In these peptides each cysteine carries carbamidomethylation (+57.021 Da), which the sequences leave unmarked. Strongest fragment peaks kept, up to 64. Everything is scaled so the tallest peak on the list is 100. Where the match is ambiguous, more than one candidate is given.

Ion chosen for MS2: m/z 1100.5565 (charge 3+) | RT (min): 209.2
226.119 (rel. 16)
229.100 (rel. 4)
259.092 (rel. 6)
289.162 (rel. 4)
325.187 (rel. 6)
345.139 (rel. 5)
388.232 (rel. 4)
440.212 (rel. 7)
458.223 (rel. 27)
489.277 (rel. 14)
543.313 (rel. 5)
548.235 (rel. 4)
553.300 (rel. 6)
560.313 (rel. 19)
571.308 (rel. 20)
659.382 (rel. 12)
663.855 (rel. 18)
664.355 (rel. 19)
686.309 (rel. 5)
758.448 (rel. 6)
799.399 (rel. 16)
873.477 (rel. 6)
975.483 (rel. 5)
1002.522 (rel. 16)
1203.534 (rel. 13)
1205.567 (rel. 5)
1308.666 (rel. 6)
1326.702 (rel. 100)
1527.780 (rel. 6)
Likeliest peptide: ITGADIPMPYATDLENASLPQVEDVVATVNR (highly likely)
PTMs: none
Chemical formula: C143H231N37O50S
Calculated mass: 3298.6391 Da
Share of listed intensity explained: 88%
Protein: Pyruvate dehydrogenase E1 component subunit beta (PDHB1, B8LC08)
Position in protein: 298-328
Matched peaks: 289.162 y2; 388.232 y3; 489.277 y4; 560.313 y5; 659.382 y6; 758.448 y7; 873.477 y8; 1002.522 y9; 1326.702 y12; 663.855 y12²⁺; 458.223 b5; 571.308 b6; 799.399 b8; 325.187 b4-H2O; 440.212 b5-H2O; 553.300 b6-H2O; 543.313 a6; 226.119 internal PQ; 229.100 internal PM; 345.139 internal TGAD; 548.235 internal PYATD; 664.355 y12²⁺ M+1

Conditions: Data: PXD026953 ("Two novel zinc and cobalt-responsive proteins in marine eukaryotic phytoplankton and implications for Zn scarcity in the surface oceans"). The sample: organism: Thalassiosira pseudonana; strain: CCMP1335; material: whole cells; treatment: zinc added (no cobalt); time: log phase; medium: EDTA-buffered trace metal seawater medium. The sample was digested using trypsin. Instrument for these spectra: Q Exactive.